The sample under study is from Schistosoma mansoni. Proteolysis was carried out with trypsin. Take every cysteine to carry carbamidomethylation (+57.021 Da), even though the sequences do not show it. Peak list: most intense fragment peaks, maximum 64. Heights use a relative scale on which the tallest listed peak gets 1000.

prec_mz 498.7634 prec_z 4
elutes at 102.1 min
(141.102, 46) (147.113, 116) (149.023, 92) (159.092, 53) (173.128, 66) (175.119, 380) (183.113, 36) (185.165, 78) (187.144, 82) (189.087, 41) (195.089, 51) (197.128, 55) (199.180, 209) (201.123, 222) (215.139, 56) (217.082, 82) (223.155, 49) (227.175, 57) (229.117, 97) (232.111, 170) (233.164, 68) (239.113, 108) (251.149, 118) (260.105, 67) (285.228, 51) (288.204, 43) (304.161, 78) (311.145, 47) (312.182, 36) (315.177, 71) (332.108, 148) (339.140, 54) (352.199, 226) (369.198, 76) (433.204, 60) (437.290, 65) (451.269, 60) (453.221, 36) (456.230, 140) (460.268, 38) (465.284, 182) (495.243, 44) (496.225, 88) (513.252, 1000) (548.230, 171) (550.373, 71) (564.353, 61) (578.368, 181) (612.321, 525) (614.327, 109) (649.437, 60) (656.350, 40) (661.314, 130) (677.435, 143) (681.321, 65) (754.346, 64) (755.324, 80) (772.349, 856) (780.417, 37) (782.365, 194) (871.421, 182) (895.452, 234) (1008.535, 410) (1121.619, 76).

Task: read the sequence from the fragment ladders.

The precursor sits at m/z 498.7634 with charge 4+, so the neutral mass is 1991.024 Da.

The y series is read from the C-terminus and starts from water plus a proton (19.018):
y1 175.119: +156.101 = R
y2 312.182: +137.063 = H
y3 369.198: +57.016 = G
y4 456.230: +87.032 = S
y5 513.252: +57.022 = G
y6 612.321: +99.069 = V
y7 772.349: +160.028 = C(+57.02)
y8 871.421: +99.072 = V
From the final y ion to the whole peptide (MH+): 1120.61 = an unread stretch

b series, N-terminal end first, starting from the mass of a proton (1.007):
b2 227.175: +226.168 = a gap consistent with L/I + L/I
b4 465.284: +238.109 = perhaps H + T (order unknown)
b5 578.368: +113.084 = L/I
b6 677.435: +99.067 = V
b 1008.535: +331.100 = an unread stretch
b 1121.619: +113.084 = L/I

What the steps support is {226.168}{238.109}LV{331.100}LVCVGSGHR; they leave the rest open. Each L may be isoleucine.

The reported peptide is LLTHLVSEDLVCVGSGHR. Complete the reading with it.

226.168 Da is LL, whose residues add up to 226.168.
238.109 Da is TH, whose residues add up to 238.107.
331.100 Da is SED, whose residues add up to 331.102.
The whole peptide comes to 1991.026 Da, against 1991.024 measured.

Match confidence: secure, 99%
Fragment assignments: 175.12 -> y1; 312.18 -> y2; 369.20 -> y3; 456.23 -> y4; 513.25 -> y5; 612.32 -> y6; 772.35 -> y7; 871.42 -> y8; 227.18 -> b2; 465.28 -> b4; 578.37 -> b5; 677.44 -> b6; 1008.54 -> b9; 1121.62 -> b10; 495.24 -> y5-H2O; 496.23 -> y5-NH3; 754.35 -> y7-H2O; 755.32 -> y7-NH3; 199.18 -> a2; 437.29 -> a4; 550.37 -> a5; 649.44 -> a6; 187.14 -> internal-LT-CO; 189.09 -> internal-SE-CO; 195.09 -> internal-GH; 197.13 -> internal-LT-H2O; 201.12 -> internal-DL-CO; 215.14 -> internal-LT; 217.08 -> internal-SE; 223.16 -> internal-HL-CO; 229.12 -> internal-DL; 232.11 -> internal-VC-CO; 239.11 -> internal-TH; 251.15 -> internal-HL; 260.11 -> internal-VC; 332.11 -> internal-SED; 339.14 -> internal-GSGH; 352.20 -> internal-LTH; 451.27 -> internal-THLV